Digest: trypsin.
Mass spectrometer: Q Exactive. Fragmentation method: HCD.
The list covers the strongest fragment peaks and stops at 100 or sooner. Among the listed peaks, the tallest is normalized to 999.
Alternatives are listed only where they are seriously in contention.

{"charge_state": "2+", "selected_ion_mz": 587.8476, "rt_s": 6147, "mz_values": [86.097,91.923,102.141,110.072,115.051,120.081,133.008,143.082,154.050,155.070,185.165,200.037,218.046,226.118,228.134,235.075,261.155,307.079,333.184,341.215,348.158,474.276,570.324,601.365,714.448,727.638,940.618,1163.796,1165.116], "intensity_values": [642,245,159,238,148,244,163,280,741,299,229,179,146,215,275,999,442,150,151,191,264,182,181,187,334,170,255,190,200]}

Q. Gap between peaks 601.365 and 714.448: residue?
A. The gap comes to 113.083. The residue that fits is leucine or isoleucine (L/I), residue mass 113.084.

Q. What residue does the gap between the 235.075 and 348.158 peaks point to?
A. They sit 113.083 apart, and that matches leucine or isoleucine (L/I) (residue mass 113.084).

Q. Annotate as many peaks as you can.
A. y2+ = 261.16 | y5+ = 601.37 | y6+ = 714.45 | y8+ = 940.62 | b2+ = 235.08 | b3+ = 348.16 | LLN internal = 341.22 | Imm-L/I = 86.10

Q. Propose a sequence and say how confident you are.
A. SM[Oxidation]LLLNLLNK
Match confidence: very high